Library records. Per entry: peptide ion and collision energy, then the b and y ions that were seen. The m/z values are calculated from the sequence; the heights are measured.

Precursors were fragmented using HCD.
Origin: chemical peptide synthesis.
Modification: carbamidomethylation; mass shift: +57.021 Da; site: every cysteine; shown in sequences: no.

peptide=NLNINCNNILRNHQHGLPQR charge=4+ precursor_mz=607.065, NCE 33
mass 175.119, height 25, id y1
mass 228.134, height 80, id b2
mass 342.177, height 24, id b3
mass 354.201, height 23, id y6 2+
mass 400.230, height 30, id y3
mass 486.760, height 11, id y8 2+
mass 513.314, height 4, id y4
mass 566.308, height 5, id y14 3+
mass 570.336, height 50, id y5
mass 619.652, height 30, id y15 3+
mass 621.832, height 18, id y10 2+
mass 638.315, height 3, id b16 3+
mass 657.666, height 100, id y16 3+
mass 670.349, height 5, id b11 2+
mass 678.374, height 33, id y11 2+
mass 695.361, height 64, id y17 3+
mass 707.395, height 58, id y6
mass 727.370, height 5, id b12 2+
mass 733.375, height 91, id y18 3+
mass 734.916, height 18, id y12 2+
mass 791.937, height 20, id y13 2+
mass 835.453, height 17, id y7
mass 848.959, height 28, id y14 2+
mass 928.974, height 41, id y15 2+
mass 985.996, height 90, id y16 2+

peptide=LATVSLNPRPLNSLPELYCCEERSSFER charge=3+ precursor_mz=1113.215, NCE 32
mass 175.119, height 100, id y1
mass 185.128, height 25, id b2
mass 286.176, height 30, id b3
mass 304.162, height 7, id y2
mass 385.245, height 6, id b4
mass 391.201, height 50, id y6 2+
mass 451.230, height 6, id y3
mass 455.723, height 36, id y7 2+
mass 472.277, height 9, id b5
mass 600.259, height 9, id y9 2+
mass 625.294, height 12, id y5
mass 682.388, height 9, id b13 2+
mass 761.806, height 6, id y11 2+
mass 818.348, height 42, id y12 2+
mass 931.396, height 15, id y14 2+
mass 952.557, height 13, id b9
mass 1193.544, height 16, id y19 2+
mass 1363.769, height 6, id b13
mass 1476.853, height 18, id b14
mass 1702.949, height 6, id b16

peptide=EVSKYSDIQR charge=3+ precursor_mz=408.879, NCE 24
mass 152.092, height 1, id y2 2+
mass 175.119, height 14, id y1
mass 208.634, height 12, id y3 2+
mass 229.118, height 3, id b2
mass 266.148, height 2, id y4 2+
mass 303.178, height 100, id y2
mass 309.664, height 3, id y5 2+
mass 391.196, height 5, id y6 2+
mass 416.262, height 58, id y3
mass 455.243, height 17, id y7 2+
mass 498.759, height 83, id y8 2+
mass 531.289, height 50, id y4
mass 548.293, height 5, id y9 2+
mass 607.309, height 1, id b5
mass 618.321, height 29, id y5
mass 694.341, height 1, id b6
mass 781.384, height 41, id y6
mass 809.368, height 1, id b7

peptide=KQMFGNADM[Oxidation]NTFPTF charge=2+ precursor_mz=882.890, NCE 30
mass 166.086, height 4, id y1
mass 257.161, height 2, id b2
mass 267.134, height 24, id y2
mass 364.187, height 100, id y3
mass 388.201, height 4, id b3
mass 511.255, height 9, id y4
mass 520.220, height 1, id b9 2+
mass 535.270, height 5, id b4
mass 577.242, height 1, id b10 2+
mass 592.291, height 1, id b5
mass 627.766, height 8, id b11 2+
mass 706.334, height 3, id b6
mass 777.371, height 4, id b7
mass 892.398, height 6, id b8
mass 1039.434, height 3, id b9
mass 1153.476, height 3, id b10
mass 1254.524, height 4, id b11
mass 1401.593, height 14, id b12

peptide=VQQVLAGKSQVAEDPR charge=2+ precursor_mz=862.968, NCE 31
mass 175.119, height 4, id y1
mass 228.134, height 10, id b2
mass 272.172, height 100, id y2
mass 356.193, height 15, id b3
mass 387.199, height 3, id y3
mass 455.261, height 9, id b4
mass 568.345, height 4, id b5
mass 587.278, height 2, id y5
mass 639.382, height 4, id b6
mass 686.347, height 1, id y6
mass 749.405, height 7, id y14 2+
mass 813.434, height 1, id y15 2+
mass 814.405, height 1, id y7
mass 901.437, height 11, id y8
mass 911.531, height 1, id b9
mass 1029.532, height 3, id y9
mass 1039.589, height 1, id b10
mass 1086.554, height 18, id y10
mass 1138.658, height 3, id b11
mass 1157.591, height 16, id y11
mass 1270.675, height 13, id y12
mass 1369.743, height 4, id y13
mass 1453.765, height 31, id b14
mass 1497.802, height 1, id y14